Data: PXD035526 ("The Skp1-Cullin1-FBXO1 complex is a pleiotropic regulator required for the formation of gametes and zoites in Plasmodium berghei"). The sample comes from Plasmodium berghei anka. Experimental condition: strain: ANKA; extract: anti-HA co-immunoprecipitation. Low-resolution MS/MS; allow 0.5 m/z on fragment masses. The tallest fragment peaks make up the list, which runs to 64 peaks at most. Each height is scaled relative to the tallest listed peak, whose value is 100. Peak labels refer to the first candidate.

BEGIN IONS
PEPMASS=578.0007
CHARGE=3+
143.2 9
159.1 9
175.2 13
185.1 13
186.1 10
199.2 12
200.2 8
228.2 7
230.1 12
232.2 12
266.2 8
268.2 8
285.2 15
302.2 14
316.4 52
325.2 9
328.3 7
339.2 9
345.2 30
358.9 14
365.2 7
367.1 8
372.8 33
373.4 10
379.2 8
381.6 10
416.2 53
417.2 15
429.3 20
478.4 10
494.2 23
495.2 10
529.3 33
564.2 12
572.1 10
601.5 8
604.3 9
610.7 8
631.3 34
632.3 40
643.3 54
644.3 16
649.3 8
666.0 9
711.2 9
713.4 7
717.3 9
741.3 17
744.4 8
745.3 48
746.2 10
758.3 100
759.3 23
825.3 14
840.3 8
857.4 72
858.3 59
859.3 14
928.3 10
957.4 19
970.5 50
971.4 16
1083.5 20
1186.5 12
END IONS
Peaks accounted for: {"y1 +R": 175.2, "y2 +G": 232.2, "y3 +L": 345.2, "y4 +A": 416.2, "y5 +L": 529.3, "y6 +N": 643.3, "y7 +N[+0.9840]": 758.3, "y8 +V": 857.4, "y9 +L": 970.5, "y10 +L": 1083.5, "y11^2 +H": 610.7, "b3 +QGV": 285.2, "b6 +VQH": 649.3, "b6^2": 325.2, "b7^2 +L": 381.6, "y3-NH3": 328.3, "y7-NH3": 741.3, "b3-NH3": 268.2, "b4-NH3": 367.1, "b5-H2O": 494.2, "b6-H2O": 631.3, "b6-NH3": 632.3, "b7-H2O": 744.4, "b7-NH3": 745.3, "y8^2 or b8-H2O^2": 429.3, "precursor-H2O^3": 572.1, "y4 M+1": 417.2, "y6 M+1": 644.3, "b7-NH3 M+1": 746.2, "y7 M+1": 759.3, "y9 M+1": 971.4}
Likeliest peptide: QGVVQHLLVN[+0.9840]NLALGR [60%]; or QGVVQHLLVNN[+0.9840]LALGR [35%]
The peaks do not settle the modification site.
Neutral mass: 1730.980 Da